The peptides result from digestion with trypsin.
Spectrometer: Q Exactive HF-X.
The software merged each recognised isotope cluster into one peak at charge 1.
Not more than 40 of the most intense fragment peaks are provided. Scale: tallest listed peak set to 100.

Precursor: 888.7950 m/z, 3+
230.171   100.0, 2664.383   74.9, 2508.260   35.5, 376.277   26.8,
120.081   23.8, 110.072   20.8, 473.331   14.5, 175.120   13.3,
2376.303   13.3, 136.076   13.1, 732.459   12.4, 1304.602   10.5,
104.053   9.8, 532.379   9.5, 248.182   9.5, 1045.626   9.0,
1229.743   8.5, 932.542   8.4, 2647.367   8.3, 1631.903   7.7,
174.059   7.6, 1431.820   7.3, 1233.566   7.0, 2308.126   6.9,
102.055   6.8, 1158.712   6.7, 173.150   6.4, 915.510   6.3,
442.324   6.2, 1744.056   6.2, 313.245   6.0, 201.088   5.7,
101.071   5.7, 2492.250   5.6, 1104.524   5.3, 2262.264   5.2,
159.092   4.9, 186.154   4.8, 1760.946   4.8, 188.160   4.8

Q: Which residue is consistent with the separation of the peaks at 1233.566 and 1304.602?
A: They sit 71.036 apart, and that matches alanine (A) (residue mass 71.037).

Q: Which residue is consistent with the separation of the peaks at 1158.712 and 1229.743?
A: The residue matching the gap of 71.031 is alanine (A), residue mass 71.037.

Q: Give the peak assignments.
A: 376.277: y1, 532.379: y2, 732.459: y4, 932.542: y6, 1045.626: y7, 1158.712: y8, 1229.743: y9, 1431.820: y11, 1631.903: y13, 1760.946: y14, 2262.264: y17, 2376.303: y18, 174.059: b1, 1104.524: b8, 1233.566: b9, 1304.602: b10, 915.510: y6-NH3, 2664.383: precursor, 102.055: imm(E), 104.053: imm(M), 230.171: cleaved tag

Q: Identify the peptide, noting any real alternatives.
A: (+42.01)-MDNSGK(+229.16)EAEAMALLAEAERK(+229.16) (99%)

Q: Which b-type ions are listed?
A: b1, b8, b9 and b10.

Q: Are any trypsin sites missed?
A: 2, on the C-terminal side of K6 and R19.